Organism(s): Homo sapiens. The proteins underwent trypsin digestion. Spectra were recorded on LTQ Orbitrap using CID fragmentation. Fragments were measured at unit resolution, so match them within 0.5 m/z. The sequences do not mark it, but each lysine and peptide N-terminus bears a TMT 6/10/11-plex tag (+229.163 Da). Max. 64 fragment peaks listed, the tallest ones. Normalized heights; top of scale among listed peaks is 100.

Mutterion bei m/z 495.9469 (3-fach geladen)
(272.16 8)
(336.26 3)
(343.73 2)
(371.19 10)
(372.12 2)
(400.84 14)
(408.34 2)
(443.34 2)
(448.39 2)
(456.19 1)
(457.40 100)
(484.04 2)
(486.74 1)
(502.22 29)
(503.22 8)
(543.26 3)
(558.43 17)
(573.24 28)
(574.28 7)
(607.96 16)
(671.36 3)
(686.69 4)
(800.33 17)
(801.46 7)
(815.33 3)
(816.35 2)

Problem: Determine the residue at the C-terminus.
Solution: That is arginine (R).

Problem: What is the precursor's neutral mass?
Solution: 1484.819 Da, obtained as 3 × (m/z − 1.00728).

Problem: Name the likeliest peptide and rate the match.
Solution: AEIQELAMVPR
How sure: secure, 99%

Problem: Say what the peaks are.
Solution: 272.16 y2 | 343.73 y6^2 | 371.19 y3 | 372.12 y3 iso1 | 400.84 b5^2 | 457.40 b6^2 | 502.22 y4 | 503.22 y4 iso1 | 543.26 b3 | 558.43 b8^2 | 573.24 y5 | 574.28 y5 iso1 | 607.96 b9^2 | 671.36 b4 | 800.33 b5 | 801.46 b5 iso1 | 815.33 y7 | 816.35 y7 iso1

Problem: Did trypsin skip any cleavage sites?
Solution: Zero.

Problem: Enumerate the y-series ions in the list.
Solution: y2, y3, y4, y5, y6 and y7.